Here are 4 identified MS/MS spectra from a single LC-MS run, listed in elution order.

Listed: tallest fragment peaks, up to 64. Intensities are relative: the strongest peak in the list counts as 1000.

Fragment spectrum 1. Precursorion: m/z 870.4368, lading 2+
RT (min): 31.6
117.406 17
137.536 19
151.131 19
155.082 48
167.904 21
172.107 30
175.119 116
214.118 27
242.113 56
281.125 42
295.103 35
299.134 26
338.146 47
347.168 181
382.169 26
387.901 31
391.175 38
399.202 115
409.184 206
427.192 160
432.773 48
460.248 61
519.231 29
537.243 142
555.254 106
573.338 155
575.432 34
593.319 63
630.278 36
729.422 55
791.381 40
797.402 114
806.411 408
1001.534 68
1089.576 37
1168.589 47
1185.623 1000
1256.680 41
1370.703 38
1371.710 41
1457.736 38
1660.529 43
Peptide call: GAPGSGGAPSGSQGVLIGDR (prob. 99%)
Calculated monoisotopic mass: 1738.8598 Da | Species: Homo sapiens
Identified fragments:
- int PG, 155.082
- y1, 175.119
- int PGS, 242.113
- int PGSG, 299.134
- y3, 347.168
- a6, 399.202
- b6-H2O, 409.184
- b6, 427.192
- y4, 460.248
- b8-H2O, 537.243
- b8, 555.254
- y5, 573.338
- y12^2, 593.319
- y7, 729.422
- y18-H2O^2, 797.402
- y18^2, 806.411
- y10, 1001.534
- y12-NH3, 1168.589
- y12, 1185.623
- y13, 1256.680
- y15, 1370.703
- y15 13C, 1371.710
- y16, 1457.736

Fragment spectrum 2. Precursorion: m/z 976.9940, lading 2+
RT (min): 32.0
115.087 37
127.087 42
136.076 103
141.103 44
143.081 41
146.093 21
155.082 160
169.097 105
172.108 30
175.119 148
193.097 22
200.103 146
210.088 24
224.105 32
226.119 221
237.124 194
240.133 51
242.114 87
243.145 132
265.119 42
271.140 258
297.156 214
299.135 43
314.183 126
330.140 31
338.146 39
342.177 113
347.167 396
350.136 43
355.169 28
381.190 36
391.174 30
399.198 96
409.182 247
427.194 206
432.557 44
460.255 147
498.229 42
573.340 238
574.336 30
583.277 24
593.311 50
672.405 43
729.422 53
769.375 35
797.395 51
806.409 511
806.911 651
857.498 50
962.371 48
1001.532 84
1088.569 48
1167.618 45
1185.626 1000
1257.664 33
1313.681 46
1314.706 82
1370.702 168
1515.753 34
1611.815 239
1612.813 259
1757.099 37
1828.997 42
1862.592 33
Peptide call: AAAGAPGSGGAPSGSQGVLIGDR (prob. 98%)
Calculated monoisotopic mass: 1951.9712 Da | Species: Homo sapiens
Identified fragments:
- a2, 115.087
- int PG-CO, 127.087
- int AP-CO, 141.103
- b2, 143.081
- int PG, 155.082
- int AP, 169.097
- y1, 175.119
- int AAG, 200.103
- int PGS-H2O, 224.105
- int GAP, 226.119
- int PGS, 242.114
- a4, 243.145
- b4, 271.140
- int AGAP, 297.156
- int PGSG, 299.135
- a5, 314.183
- y3-NH3, 330.140
- b5, 342.177
- y3, 347.167
- int PGSGGA, 427.194
- y4, 460.255
- y5, 573.340
- b8, 583.277
- y12^2, 593.311
- y6, 672.405
- y7, 729.422
- y18-H2O^2, 797.395
- y18^2, 806.409
- y18^2 13C, 806.911
- y10, 1001.532
- y11, 1088.569
- y12-H2O, 1167.618
- y12, 1185.626
- y14, 1313.681
- y15, 1370.702
- y18, 1611.815
- y18 13C, 1612.813

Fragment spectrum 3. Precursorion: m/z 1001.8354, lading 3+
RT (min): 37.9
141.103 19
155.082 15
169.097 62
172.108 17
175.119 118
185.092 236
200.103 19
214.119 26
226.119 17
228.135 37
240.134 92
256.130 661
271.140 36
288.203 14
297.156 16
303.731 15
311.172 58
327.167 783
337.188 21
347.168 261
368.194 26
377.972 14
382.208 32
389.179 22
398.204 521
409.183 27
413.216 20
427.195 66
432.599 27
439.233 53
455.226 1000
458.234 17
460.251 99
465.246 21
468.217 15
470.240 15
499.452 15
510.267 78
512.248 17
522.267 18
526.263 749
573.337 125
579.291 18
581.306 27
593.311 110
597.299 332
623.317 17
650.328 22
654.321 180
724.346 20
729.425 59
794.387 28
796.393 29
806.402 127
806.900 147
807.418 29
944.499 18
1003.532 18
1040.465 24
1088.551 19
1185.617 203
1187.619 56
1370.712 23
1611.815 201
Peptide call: (ac)-AAAAAGAAGSAAPAAAAGAPGSGGAPSGSQGVLIGDR (prob. 99%)
Calculated monoisotopic mass: 3002.4806 Da | Species: Homo sapiens
Identified fragments:
- int AP-CO, 141.103
- int PG, 155.082
- int AP, 169.097
- y1, 175.119
- b2, 185.092
- int AAG, 200.103
- int AAA, 214.119
- int GAP, 226.119
- a3, 228.135
- int AAP, 240.134
- b3, 256.130
- int AAAG, 271.140
- int AGAP, 297.156
- int AAPA, 311.172
- b4, 327.167
- y3, 347.168
- int PAAAA, 382.208
- b5, 398.204
- int PGSGGA, 427.195
- int PAAAAG, 439.233
- b6, 455.226
- y4, 460.251
- b7, 526.263
- y5, 573.337
- b8-H2O, 579.291
- y12^2, 593.311
- b8, 597.299
- b9, 654.321
- y7, 729.425
- b11-H2O, 794.387
- y18^2, 806.402
- y18^2 13C, 806.900
- y12, 1185.617
- y15, 1370.712
- y18, 1611.815

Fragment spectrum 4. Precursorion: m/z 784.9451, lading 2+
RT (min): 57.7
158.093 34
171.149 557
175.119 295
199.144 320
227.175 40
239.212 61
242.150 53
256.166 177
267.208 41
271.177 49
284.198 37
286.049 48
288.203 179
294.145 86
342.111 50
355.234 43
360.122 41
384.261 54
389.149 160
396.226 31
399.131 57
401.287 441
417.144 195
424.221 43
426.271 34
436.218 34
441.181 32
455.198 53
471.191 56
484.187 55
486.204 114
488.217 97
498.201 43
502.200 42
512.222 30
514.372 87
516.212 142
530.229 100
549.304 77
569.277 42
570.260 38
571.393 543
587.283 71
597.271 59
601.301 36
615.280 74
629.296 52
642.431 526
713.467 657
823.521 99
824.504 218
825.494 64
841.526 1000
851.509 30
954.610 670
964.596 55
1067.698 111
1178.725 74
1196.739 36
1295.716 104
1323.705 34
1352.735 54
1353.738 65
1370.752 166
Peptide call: (ac)-LGC(cam)ELIQAAGILLR (prob. 99%)
Calculated monoisotopic mass: 1567.8756 Da | Species: Homo sapiens
Identified fragments:
- y1-NH3, 158.093
- y1, 175.119
- int LI, 227.175
- int IQ, 242.150
- y2-NH3, 271.177
- int GIL, 284.198
- y2, 288.203
- int LIQ, 355.234
- y3-NH3, 384.261
- y3, 401.287
- int LIQA, 426.271
- b4-H2O, 484.187
- b4, 502.200
- y4, 514.372
- y5, 571.393
- a5, 587.283
- b5-H2O, 597.271
- b5, 615.280
- y6, 642.431
- y7, 713.467
- y8-NH3, 824.504
- y8, 841.526
- y9, 954.610
- y10, 1067.698
- y11-H2O, 1178.725
- y11, 1196.739

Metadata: organism=Homo sapiens. The fragments were produced by HCD.